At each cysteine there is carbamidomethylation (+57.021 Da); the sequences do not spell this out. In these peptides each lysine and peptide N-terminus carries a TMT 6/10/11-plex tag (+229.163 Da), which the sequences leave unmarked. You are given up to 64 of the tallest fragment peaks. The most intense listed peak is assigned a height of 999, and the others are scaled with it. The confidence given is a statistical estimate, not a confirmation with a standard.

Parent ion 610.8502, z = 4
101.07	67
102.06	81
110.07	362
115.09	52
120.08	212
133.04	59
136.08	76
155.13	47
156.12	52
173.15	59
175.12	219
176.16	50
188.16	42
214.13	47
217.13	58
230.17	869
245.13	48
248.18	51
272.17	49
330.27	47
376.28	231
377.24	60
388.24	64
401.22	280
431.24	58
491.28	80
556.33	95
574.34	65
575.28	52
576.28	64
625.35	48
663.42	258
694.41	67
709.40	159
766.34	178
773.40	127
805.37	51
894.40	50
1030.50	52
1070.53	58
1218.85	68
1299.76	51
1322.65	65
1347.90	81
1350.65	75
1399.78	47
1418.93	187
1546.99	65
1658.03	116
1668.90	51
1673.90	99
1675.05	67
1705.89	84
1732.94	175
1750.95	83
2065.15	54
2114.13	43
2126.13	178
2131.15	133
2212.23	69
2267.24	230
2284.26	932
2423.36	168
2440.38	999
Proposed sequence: FNCDQQAEQKKK
How sure: secure
Other possibilities: none
PTMs: only the fixed ones
Theoretical neutral mass: 2439.3716 Da
Share of listed intensity explained: 40%
Cleavages seen: 8 of 11
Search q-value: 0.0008
Organism: Homo sapiens
Observed mass: 2439.372 Da
Order taken from the database: C3-D4, Q9-K11
Labelled peaks:
y(1): 376.28
y(4): 1218.85
y(5): 1347.90
y(6): 1418.93
y(7): 1546.99
y(8): 1675.05
b(1): 377.24
b(2): 491.28
b(4): 766.34
b(5): 894.40
y(8)-17: 1658.03
prec: 2440.38
imm. Q: 101.07
imm. E: 102.06
imm. F: 120.08
imm. C(cam): 133.04
whole tag: 230.17

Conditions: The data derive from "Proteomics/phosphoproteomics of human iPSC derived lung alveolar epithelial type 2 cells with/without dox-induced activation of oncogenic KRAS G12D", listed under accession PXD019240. Taxon: Homo sapiens. Recorded for this sample: strain: iPSC line with NKX2-1 GFP and SFTPC tdTomato reporters; material: iPSC-derived alveolar epithelial type 2 cells; genotype: doxycycline-inducible KRAS G12D in AAVS1; extract: whole proteome; tmt mix: doxycycline vs vehicle. Proteolytic enzyme: trypsin. Instrument used: Q Exactive HF-X. Where isotope peaks gave a fragment's charge, it was converted to its singly charged m/z.